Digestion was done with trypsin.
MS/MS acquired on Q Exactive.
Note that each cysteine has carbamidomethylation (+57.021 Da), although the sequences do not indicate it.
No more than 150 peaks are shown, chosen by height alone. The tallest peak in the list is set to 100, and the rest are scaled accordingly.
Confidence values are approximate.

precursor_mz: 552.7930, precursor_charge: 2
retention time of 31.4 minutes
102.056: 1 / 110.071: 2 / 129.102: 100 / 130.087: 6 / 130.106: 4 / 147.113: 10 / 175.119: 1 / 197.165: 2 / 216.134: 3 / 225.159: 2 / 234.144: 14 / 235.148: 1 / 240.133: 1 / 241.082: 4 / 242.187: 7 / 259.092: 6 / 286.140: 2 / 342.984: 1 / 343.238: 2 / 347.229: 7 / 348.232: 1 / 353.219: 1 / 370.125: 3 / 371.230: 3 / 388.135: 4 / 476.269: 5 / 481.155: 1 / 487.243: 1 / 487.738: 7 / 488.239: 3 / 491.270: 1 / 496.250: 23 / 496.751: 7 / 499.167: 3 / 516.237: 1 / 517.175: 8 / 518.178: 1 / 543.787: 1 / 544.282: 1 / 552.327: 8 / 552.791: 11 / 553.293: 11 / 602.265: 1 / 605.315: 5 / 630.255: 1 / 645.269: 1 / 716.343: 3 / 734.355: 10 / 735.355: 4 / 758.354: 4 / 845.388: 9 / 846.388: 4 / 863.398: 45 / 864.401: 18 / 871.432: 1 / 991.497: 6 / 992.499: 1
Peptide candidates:
- LKEEEEISK: 0.99
PTMs: none
Monoisotopic mass: 1103.5710 Da
Precursor mass error: +0.4 ppm
Backbone bonds with an ion: 8 of 8
Stretches of unproven order: none
Explained peaks:
* 102.056 = imm E
* 129.102 = y1-H2O
* 130.087 = y1-NH3
* 130.106 = y1-H2O iso1
* 147.113 = y1
* 216.134 = y2-H2O
* 225.159 = b2-NH3
* 234.144 = y2
* 235.148 = y2 iso1
* 241.082 = int EE-H2O
* 242.187 = b2
* 259.092 = int EE
* 343.238 = a3
* 347.229 = y3
* 348.232 = y3 iso1
* 353.219 = b3-H2O
* 370.125 = int EEE-H2O
* 371.230 = b3
* 388.135 = int EEE
* 476.269 = y4
* 487.243 = y8-H2O²⁺
* 487.738 = y8-NH3²⁺
* 488.239 = y8-NH3²⁺ iso1
* 496.250 = y8²⁺
* 496.751 = y8²⁺ iso1
* 517.175 = int EEEE
* 518.178 = int EEEE iso1
* 543.787 = precursor-H2O²⁺
* 552.791 = precursor²⁺
* 553.293 = precursor²⁺ iso1
* 605.315 = y5
* 716.343 = y6-H2O
* 734.355 = y6
* 735.355 = y6 iso1
* 758.354 = b6
* 845.388 = y7-H2O
* 846.388 = y7-H2O iso1
* 863.398 = y7
* 864.401 = y7 iso1
* 871.432 = b7
* 991.497 = y8
* 992.499 = y8 iso1